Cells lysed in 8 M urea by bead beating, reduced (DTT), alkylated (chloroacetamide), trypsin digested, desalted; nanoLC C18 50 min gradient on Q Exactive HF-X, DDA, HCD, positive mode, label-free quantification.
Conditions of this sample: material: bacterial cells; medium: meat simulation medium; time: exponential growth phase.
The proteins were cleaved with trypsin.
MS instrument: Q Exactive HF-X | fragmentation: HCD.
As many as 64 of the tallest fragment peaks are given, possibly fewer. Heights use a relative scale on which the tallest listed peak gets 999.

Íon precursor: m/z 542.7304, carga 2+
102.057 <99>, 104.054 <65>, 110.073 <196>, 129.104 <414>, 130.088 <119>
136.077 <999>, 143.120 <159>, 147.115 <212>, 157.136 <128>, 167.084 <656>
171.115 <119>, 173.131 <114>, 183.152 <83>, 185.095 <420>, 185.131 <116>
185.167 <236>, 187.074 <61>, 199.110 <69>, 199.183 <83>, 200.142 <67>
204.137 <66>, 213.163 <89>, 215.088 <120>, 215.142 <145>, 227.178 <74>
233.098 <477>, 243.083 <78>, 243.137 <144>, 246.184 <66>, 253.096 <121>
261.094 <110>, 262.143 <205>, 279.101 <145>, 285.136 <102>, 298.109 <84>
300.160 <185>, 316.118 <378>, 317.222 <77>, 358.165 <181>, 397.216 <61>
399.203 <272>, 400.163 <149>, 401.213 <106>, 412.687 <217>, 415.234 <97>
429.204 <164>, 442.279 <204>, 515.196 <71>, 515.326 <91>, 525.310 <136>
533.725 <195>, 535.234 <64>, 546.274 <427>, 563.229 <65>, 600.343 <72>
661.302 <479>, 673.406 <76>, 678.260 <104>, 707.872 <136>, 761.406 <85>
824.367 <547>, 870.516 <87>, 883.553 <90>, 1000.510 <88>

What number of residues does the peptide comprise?
Its length is 8 residues.

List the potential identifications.
EMYDFHDK
ID confidence: very strong, 99%

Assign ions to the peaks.
| m/z | ion |
|---|---|
| 102.057 | a1 |
| 104.054 | imm. M |
| 110.073 | imm. H |
| 129.104 | y1-H2O |
| 130.088 | y1-NH3 |
| 136.077 | imm. Y |
| 147.115 | y1 |
| 233.098 | a2 |
| 243.083 | b2-H2O |
| 253.096 | int(HD) |
| 261.094 | b2 |
| 262.143 | y2 |
| 279.101 | int(YD) |
| 285.136 | int(FH) |
| 399.203 | y3 |
| 412.687 | y6(2+) |
| 515.196 | int(DFHD) |
| 533.725 | parent-H2O(2+) |
| 546.274 | y4 |
| 563.229 | int(YDFH) |
| 661.302 | y5 |
| 824.367 | y6 |

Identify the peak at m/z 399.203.
Peak m/z 399.203 -> y3: the last 3 residues (HDK), charge 1+.

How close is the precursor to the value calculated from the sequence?
Computed m/z 542.7238, giving +12.1 ppm error.

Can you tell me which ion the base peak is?
mz=136.077; ion=imm. Y; description=the immonium ion of tyrosine

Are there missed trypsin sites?
No site was missed.